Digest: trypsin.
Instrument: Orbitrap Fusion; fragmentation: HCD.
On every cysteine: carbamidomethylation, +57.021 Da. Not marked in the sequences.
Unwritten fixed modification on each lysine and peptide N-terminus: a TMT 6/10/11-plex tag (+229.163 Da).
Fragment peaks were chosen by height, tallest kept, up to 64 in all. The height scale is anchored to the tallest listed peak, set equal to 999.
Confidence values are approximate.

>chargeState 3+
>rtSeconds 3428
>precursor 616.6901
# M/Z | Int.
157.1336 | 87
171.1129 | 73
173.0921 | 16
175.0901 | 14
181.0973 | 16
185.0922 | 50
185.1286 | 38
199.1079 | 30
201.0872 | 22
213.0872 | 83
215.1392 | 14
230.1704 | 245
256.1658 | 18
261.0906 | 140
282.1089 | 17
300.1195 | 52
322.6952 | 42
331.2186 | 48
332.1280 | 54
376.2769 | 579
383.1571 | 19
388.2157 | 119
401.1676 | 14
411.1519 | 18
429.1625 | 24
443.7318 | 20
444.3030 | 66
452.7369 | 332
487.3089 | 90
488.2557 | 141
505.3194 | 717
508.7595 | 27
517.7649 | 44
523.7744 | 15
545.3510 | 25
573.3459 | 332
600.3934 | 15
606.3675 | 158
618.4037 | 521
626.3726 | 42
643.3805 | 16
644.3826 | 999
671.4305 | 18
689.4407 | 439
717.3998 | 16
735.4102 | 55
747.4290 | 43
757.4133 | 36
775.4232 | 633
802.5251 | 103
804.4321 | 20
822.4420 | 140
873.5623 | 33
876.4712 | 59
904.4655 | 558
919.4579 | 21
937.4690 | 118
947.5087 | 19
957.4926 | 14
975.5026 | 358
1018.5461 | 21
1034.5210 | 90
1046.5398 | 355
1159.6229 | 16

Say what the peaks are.
644.38 → b4+
505.32 → y2+
775.42 → b5+
376.28 → y1+
904.47 → b6+
618.40 → y3+
689.44 → y4+
975.50 → b7+
1046.54 → b8+
573.35 → b3+
230.17 → intact tag
261.09 → ME internal
802.53 → y5+
487.31 → y2-H2O+
157.13 → AL-CO internal
444.30 → b2+
876.47 → a6+
332.13 → EAM internal
331.22 → b1+
747.43 → a5+
626.37 → b4-H2O+
185.13 → AL internal
757.41 → b5-H2O+
873.56 → y6+
545.35 → a3+
201.09 → EA internal
1018.55 → a8+
947.51 → a7+
671.43 → y4-H2O+
256.17 → AAL internal
173.09 → EA-CO internal
1159.62 → b9+
600.39 → y3-H2O+
957.49 → b7-H2O+

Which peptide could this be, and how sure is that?
TLEAMEAALALEK (99%)

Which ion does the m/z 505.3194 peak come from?
m/z 505.3194 = y2+; the last 2 residues (EK), charge 1+.

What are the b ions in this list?
b1, b2, b3, b4, b5, b6, b7, b8 and b9.